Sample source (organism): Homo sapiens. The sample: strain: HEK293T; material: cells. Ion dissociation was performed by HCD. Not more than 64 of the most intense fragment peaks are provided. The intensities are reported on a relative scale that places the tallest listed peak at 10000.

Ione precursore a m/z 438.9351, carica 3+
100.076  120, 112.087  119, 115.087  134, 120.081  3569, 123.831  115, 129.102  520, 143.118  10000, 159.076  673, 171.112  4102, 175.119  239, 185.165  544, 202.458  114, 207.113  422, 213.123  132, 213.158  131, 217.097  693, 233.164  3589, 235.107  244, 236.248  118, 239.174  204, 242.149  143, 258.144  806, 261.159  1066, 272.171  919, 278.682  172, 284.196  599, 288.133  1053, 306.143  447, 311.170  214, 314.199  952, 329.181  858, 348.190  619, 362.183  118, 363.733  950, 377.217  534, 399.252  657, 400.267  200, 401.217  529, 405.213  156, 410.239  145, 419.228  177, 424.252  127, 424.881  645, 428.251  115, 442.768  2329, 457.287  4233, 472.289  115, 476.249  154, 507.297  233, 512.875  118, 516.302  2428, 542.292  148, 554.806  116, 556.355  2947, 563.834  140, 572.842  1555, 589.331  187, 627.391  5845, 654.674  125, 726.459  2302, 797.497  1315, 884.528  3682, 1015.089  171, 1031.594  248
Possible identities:
1. AVLFSAVAVGKPR, confident
PTMs: none | Formula: C61H103N17O15 | Calculated monoisotopic mass: 1313.7820 Da | Mass error: +1.2 ppm | Intensity explained: 93% | Backbone bonds with an ion: 11 of 12
Marked peaks:
100.076  120 none, 112.087  119 immonium R-NH3, 115.087  134 none, 120.081  3569 immonium F, 123.831  115 none, 129.102  520 none, 143.118  10000 a2, 159.076  673 internal SA, 171.112  4102 b2, 175.119  239 y1, 185.165  544 internal VL-CO, 202.458  114 none, 207.113  422 internal FS-CO, 213.123  132 none, 213.158  131 internal VL, 217.097  693 internal FS-H2O, 233.164  3589 internal LF-CO, 235.107  244 internal FS, 236.248  118 none, 239.174  204 none, 242.149  143 internal AVA, 258.144  806 internal SAV, 261.159  1066 internal LF, 272.171  919 y2, 278.682  172 y5²⁺, 284.196  599 b3, 288.133  1053 internal FSA-H2O, 306.143  447 internal FSA, 311.170  214 none, 314.199  952 y6²⁺, 329.181  858 internal SAVA, 348.190  619 internal LFS, 362.183  118 none, 363.733  950 y7²⁺, 377.217  534 none, 399.252  657 y8²⁺, 400.267  200 y3, 401.217  529 none, 405.213  156 internal FSAV, 410.239  145 none, 419.228  177 internal LFSA, 424.252  127 none, 424.881  645 none, 428.251  115 none, 442.768  2329 y9²⁺, 457.287  4233 y4, 472.289  115 none, 476.249  154 none, 507.297  233 y10-H2O²⁺, 512.875  118 none, 516.302  2428 y10²⁺, 542.292  148 none, 554.806  116 none, 556.355  2947 y5, 563.834  140 y11-H2O²⁺, 572.842  1555 y11²⁺, 589.331  187 b6, 627.391  5845 y6, 654.674  125 none, 726.459  2302 y7, 797.497  1315 y8, 884.528  3682 y9, 1015.089  171 none, 1031.594  248 y10